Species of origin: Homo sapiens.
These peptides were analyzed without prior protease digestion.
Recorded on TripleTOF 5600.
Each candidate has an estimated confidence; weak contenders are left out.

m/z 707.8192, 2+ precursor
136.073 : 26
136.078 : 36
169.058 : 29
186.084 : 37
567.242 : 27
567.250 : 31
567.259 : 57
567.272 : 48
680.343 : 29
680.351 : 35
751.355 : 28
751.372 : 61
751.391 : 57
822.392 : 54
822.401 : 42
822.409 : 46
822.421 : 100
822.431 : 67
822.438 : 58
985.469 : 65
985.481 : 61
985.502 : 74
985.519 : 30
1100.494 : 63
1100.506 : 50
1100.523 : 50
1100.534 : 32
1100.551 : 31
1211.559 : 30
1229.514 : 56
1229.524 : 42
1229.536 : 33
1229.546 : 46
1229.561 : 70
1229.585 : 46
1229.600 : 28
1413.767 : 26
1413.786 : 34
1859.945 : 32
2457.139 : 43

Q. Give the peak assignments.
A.
y4 567.250
y5 +I 680.343
y6 +A 751.372
y7 +A 822.409
y8 +Y 985.469
y9 +D 1100.506
y10 +E 1229.546
b2 +GQ 186.084
b2-17 169.058
Y immonium 136.078

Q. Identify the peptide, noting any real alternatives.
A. GQEDYAAIRDNY - high

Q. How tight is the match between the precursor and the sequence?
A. The computed m/z is 707.8153; the error is therefore +5.5 ppm.

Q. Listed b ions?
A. b2.

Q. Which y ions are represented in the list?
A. y4, y5, y6, y7, y8, y9 and y10.

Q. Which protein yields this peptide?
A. Ras-related protein Ral-A (RALA, P11233), residues 71 to 82 (not unique: other genes encoding it, 1).